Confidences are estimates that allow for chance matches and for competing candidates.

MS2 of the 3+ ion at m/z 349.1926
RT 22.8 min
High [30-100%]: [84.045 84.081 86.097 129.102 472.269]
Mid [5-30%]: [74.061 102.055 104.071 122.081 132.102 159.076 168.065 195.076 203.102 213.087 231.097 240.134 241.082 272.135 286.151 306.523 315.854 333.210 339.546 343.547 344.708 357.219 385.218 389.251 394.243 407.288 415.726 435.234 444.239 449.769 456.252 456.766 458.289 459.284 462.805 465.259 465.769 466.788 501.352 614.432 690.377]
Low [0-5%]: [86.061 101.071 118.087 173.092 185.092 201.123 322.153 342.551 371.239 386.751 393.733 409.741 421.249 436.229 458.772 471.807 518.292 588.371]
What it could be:
- EEVAKRNSL	98%
Modified residues: none | Share of listed intensity explained: 34% | Cleavages seen: 4 of 8 | From protein: Cytochrome b5 type B (CYB5B, O43169) | Organism: Homo sapiens | Order not fixed by the main ion series: A4-S8
Identified fragments: 84.045 (immonium E-H2O) | 84.081 (immonium K-NH3) | 86.097 (immonium L/I) | 102.055 (a1) | 132.102 (y1) | 201.123 (y2-H2O) | 231.097 (a2) | 241.082 (b2-H2O) | 344.708 (y6++) | 394.243 (y7++) | 458.772 (y8++)

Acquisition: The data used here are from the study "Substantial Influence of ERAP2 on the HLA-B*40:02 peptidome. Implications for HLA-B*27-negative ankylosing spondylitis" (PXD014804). The sample is from Homo sapiens. Sample details: strain: HMy2.C1R transfected with HLA-B*40:02; material: B lymphoblastoid cells; extract: HLA class I-bound peptides (W6/32 immunoaffinity, acid elution). The peptides under study were measured in the absence of a protease digestion step. Note that the data were acquired on Q Exactive with HCD fragmentation.